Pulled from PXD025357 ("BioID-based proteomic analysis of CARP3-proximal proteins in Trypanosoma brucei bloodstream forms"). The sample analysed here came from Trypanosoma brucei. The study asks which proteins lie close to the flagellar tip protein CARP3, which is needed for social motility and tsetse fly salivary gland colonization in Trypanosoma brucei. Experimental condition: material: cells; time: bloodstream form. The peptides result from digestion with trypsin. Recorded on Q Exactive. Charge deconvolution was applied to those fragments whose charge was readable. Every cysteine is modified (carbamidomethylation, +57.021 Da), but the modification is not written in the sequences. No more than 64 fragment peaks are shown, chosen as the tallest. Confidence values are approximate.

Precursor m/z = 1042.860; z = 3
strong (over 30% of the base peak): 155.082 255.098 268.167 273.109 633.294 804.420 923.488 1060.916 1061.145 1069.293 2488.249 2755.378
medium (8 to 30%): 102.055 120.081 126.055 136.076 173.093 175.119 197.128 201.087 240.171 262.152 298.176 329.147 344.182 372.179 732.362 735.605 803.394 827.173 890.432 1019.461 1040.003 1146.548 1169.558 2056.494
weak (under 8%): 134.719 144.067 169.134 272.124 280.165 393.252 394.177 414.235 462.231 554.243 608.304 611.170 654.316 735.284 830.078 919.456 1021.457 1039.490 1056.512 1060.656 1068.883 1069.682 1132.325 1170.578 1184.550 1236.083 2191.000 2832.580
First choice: (ac)-TEVPGIPVTITCGICFGILHDPVTLSCK
P(correct): 0.90
Mods: acetylation on the N-terminus
Chemical formula: C138H224N34O42S3
Calculated mass: 3125.5600 Da
Matched intensity: 45%
Bond coverage: 11 of 27
Protein: Zinc finger protein (Tb06.4F7.910, Q585W2)
Species: Trypanosoma brucei
Neutral mass: 3125.558 Da
Residues whose order the peaks leave open: P4-I6, P7-V8, T9-I10, T11-L19, P22-V23, T24-L25, S26-K28
Matched peaks: y3 at 394.177, y5 at 608.304, y7 at 804.420, y8 at 919.456, y9 at 1056.512, y18^2 at 1039.490, y20^2 at 1146.548, y22 at 2488.249, y25 at 2755.378, b1 at 144.067, b2 at 273.109, b3 at 372.179, b2-H2O at 255.098, a3 at 344.182, PGI internal at 268.167, PVT-H2O internal at 280.165, PVT internal at 298.176, imm(E) at 102.055, imm(F) at 120.081